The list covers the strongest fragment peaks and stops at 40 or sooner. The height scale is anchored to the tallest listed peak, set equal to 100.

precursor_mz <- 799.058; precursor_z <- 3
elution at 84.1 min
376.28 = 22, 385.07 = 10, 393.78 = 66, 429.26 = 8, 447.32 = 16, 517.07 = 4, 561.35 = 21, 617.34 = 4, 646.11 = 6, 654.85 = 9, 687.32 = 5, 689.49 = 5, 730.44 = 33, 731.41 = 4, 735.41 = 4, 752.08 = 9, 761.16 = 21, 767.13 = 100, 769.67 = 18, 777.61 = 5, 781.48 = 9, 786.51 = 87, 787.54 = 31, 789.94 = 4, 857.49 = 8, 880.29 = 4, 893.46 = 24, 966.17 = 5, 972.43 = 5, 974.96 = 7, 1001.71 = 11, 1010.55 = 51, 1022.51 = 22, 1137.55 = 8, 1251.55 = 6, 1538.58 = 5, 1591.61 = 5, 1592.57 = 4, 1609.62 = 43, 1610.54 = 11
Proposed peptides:
1. (tmt)-WSNIYEDNGDDAPQNAK(tmt) | 99%
Mods: a TMT 6/10/11-plex tag on the N-terminus and a TMT 6/10/11-plex tag on K17
Calculated monoisotopic mass: 2394.1494 Da
Matched intensity: 78%
Cleavages seen: 14 of 16
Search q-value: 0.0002
Precursor neutral mass: 2394.152 Da
Order not fixed by the main ion series: W1-N3
Annotation: 376.28 y1, 447.32 y2, 561.35 y3, 689.49 y4, 786.51 y5, 393.78 y5^2+, 857.49 y6, 972.43 y7, 687.32 y11^2+, 752.08 y12^2+, 617.34 b3, 730.44 b4, 893.46 b5, 1022.51 b6, 1137.55 b7, 1251.55 b8, 654.85 b9^2+, 1538.58 b11, 769.67 b11^2+, 1609.62 b12, 974.96 b15^2+, 1010.55 b16^2+, 761.16 b11-H2O^2+, 1591.61 b12-H2O, 1001.71 b16-H2O^2+, 731.41 b4 M+1, 787.54 y5 M+1, 1592.57 b12-H2O M+1, 1610.54 b12 M+1

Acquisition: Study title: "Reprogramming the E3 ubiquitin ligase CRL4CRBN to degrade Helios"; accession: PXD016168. Material from Homo sapiens was analysed. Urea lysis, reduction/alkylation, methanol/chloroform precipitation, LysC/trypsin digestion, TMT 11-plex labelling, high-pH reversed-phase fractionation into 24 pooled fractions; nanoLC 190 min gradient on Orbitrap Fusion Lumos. Conditions of this sample: run type: fraction series; strain: Jurkat; material: cells; health: T-cell acute lymphoblastic leukemia cell line; time: 4 hours; tmt channels: vehicle (DMSO) x3, ALV1 1 µM, ALV2 1 µM; fraction: 5. The sample was digested using trypsin. Data were collected with CID fragmentation on Orbitrap Fusion Lumos. Low-resolution MS/MS; allow 0.5 m/z on fragment masses.